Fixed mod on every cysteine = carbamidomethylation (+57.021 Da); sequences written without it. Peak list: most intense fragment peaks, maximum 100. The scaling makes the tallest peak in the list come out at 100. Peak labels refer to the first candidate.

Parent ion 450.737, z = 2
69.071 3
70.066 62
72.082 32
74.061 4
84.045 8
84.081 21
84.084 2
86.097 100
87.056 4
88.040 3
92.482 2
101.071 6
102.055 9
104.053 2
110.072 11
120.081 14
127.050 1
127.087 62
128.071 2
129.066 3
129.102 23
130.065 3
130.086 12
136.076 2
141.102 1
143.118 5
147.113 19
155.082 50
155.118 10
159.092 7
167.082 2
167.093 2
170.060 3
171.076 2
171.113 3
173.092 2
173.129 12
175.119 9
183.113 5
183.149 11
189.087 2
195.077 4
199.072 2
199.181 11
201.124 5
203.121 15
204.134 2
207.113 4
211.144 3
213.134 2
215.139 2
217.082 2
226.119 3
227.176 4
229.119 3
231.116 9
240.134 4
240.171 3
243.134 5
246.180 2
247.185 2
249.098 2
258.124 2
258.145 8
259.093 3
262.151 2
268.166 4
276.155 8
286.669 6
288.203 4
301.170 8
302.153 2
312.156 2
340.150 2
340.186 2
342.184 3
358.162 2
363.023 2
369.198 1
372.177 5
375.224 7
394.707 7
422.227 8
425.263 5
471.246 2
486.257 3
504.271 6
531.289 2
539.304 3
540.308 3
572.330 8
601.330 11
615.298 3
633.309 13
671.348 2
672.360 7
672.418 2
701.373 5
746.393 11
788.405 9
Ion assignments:
mz,ion
147.113,y1
276.155,y2
375.224,y3
504.271,y4
633.309,y5
746.393,y6
422.227,y7 2+
155.082,b2
268.166,b3
129.102,y1-H2O
130.086,y1-NH3
258.145,y2-H2O
486.257,y4-H2O
615.298,y5-H2O
127.087,a2
240.171,a3
183.149,int PL-CO
201.124,int EV-CO
211.144,int PL
215.139,int LE-CO
229.119,int EV
243.134,int LE
259.093,int EE
340.150,int EEV-H2O
340.186,int PLE
358.162,int EEV
372.177,int LEE
471.246,int LEEV
70.066,imm(P)
72.082,imm(V)
84.045,imm(E-H2O)
84.081,imm(K-NH3)
86.097,imm(L/I)
102.055,imm(E)
Plausible peptides:
- GPLEEVEK, probability 0.99
Modifications: none
Calculated monoisotopic mass: 899.4600 Da
Bonds covered: 7 of 7

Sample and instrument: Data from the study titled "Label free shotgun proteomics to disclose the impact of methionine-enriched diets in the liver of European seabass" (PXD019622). This one is from Dicentrarchus labrax. Conditions of this sample: material: liver; time: 85 days of feeding. Proteolysis: trypsin. Instrument: Q Exactive.